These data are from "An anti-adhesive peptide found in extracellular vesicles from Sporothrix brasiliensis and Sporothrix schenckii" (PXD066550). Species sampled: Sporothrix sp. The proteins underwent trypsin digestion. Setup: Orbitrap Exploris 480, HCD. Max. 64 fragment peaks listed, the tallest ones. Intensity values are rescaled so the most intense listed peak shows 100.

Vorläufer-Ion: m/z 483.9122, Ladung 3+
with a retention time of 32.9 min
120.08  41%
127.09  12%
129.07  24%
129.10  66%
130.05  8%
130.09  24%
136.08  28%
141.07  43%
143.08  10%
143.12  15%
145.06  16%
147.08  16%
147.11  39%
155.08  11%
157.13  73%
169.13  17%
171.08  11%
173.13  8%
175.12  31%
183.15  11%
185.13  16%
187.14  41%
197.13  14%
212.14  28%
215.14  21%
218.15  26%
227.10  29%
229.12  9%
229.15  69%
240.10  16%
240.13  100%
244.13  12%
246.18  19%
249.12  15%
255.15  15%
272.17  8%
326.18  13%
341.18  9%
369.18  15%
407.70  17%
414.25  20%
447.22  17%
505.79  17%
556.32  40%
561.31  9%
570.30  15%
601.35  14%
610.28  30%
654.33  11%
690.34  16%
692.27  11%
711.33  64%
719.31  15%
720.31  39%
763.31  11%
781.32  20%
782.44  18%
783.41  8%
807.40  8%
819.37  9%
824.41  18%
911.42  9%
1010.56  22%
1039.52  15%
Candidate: GHQNDASAIAAAAPR
Certainty: strong, 90%
Molecular formula: C59H96N22O21 | Theoretical neutral mass: 1448.7120 Da | Error: +1.9 ppm | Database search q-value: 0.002 | Source protein: Eukaryotic translation initiation factor 3 subunit H (EIF3H, A0ABP0CRI9) | Location: 74-88 | Precursor neutral mass: 1448.715 Da
Fragment assignments: 175.12: y1, 255.15: y2-NH3, 272.17: y2, 414.25: y4, 556.32: y6, 763.31: b8-H2O, 781.32: b8